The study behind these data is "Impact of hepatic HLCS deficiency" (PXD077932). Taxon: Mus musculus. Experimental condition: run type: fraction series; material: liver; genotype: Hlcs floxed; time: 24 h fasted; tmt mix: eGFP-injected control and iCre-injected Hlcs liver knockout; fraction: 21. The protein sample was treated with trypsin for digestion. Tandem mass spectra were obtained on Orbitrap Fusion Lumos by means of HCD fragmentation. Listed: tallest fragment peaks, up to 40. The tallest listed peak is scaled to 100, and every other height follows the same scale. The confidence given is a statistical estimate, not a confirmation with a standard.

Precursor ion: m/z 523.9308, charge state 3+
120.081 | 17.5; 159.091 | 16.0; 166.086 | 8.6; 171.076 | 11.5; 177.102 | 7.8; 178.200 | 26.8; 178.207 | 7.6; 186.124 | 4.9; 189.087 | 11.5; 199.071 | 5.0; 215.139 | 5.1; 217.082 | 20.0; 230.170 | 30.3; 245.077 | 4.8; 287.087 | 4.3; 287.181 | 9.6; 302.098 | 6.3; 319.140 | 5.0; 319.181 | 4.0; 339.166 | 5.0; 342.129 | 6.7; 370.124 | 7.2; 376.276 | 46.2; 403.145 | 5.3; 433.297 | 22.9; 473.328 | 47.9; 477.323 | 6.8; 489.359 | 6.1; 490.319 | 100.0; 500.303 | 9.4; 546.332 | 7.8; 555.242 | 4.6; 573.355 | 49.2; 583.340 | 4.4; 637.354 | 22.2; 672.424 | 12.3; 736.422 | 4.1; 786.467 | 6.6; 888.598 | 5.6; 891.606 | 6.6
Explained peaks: imm F at 120.08, a2 at 189.09, b2-H2O at 199.07, b2 at 217.08, tag ion at 230.17, int DE at 245.08, y4-CH4SO++ at 287.18, int DEG at 302.10, int GFN at 319.14, y4++ at 319.18, y1 at 376.28, b4 at 403.15, y2 at 433.30, y3 at 490.32, b6-H2O at 555.24, y4-CH4SO at 573.36, y4 at 637.35, y5-CH4SO at 672.42, y5 at 736.42, y6-CH4SO at 786.47
Rank 1: TDEGLGFNVM(+15.99)GGK(+229.16), probability 0.99
Modifications: oxidation on M10 and a TMT 6/10/11-plex tag on K13
Theoretical neutral mass: 1568.7707 Da
Share of listed intensity explained: 65%
Cleavages seen: 7 of 12
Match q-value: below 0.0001
Neutral mass: 1568.771 Da